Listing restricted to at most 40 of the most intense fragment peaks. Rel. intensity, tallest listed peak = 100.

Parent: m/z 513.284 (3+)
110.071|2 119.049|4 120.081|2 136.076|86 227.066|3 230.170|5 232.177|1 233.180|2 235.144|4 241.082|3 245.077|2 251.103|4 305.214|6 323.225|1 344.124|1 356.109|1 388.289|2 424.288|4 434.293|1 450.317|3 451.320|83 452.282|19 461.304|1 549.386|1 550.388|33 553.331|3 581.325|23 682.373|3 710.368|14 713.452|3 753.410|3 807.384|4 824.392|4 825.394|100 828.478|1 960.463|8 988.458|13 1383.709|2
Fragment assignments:
451.32,y1 +K(+304.21)
550.39,y2 +V
713.45,y3 +Y
828.48,y4 +D
452.28,b1 +(+304.21)-F
581.33,b2 +E
710.37,b3 +E
825.39,b4 +D
988.46,b5 +Y
434.29,y1-NH3
807.38,b4-H2O
424.29,a1
553.33,a2
682.37,a3
960.46,a5
227.07,ED-H2O internal
245.08,ED internal
120.08,imm. F
136.08,imm. Y
305.21,intact tag
Peptide call: (+304.21)-FEEDYVK(+304.21) [very high]
Elemental formula: C59[13C]14H110N10[15N]4O21
Monoisotopic mass: 1536.8321 Da
Backbone bonds with an ion: 6 of 6
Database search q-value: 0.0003
Precursor neutral mass: 1536.830 Da
Residues whose order the peaks leave open: none

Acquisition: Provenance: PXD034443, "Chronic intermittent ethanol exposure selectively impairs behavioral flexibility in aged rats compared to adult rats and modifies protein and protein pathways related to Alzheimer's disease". Organism of origin: Rattus norvegicus. Sample details: material: hippocampus; time: young adult (8 weeks old at start); tmt mix: ethanol gavage and water gavage rats; fraction: 19. Digested with trypsin. Mass spectrometer: Q Exactive HF.